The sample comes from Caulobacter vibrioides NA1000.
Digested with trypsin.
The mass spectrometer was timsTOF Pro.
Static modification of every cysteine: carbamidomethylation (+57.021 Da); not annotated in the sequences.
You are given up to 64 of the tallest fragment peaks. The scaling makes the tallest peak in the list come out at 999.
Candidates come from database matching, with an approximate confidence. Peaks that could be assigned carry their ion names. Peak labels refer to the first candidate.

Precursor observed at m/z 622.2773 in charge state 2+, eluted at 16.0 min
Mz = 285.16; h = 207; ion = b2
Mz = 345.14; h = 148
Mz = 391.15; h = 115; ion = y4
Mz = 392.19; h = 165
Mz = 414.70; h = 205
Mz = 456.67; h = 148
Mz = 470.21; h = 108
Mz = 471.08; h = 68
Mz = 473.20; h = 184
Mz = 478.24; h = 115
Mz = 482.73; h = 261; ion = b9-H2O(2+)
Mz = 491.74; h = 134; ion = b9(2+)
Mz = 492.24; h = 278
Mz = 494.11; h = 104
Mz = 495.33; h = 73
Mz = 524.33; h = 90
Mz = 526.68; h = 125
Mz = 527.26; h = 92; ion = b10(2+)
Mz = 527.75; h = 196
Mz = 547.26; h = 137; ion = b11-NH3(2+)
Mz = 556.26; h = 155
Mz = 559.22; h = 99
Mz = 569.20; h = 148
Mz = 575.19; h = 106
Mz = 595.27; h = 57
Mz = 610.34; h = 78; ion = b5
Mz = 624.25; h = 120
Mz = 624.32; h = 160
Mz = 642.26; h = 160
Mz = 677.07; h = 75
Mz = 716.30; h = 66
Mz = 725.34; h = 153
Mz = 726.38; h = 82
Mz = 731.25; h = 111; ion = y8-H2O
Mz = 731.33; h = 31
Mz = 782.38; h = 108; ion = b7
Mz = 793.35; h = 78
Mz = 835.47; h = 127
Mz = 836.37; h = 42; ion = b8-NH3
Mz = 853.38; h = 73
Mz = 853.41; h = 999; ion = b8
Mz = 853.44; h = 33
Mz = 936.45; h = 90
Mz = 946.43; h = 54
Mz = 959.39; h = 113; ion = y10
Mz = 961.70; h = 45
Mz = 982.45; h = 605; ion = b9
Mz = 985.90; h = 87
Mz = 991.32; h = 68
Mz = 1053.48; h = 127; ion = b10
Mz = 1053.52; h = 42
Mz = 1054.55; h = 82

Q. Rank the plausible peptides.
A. RQPIDDGAEAGD
Conf.: confident, 98%
Next best: none found

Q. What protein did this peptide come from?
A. Large ribosomal subunit assembly factor BipA (bipA, A0A0H3C6J8), residues 267 to 278.

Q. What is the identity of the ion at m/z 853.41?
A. m/z 853.41 is labelled b8, which refers to the first 8 residues (RQPIDDGA), charge 1+.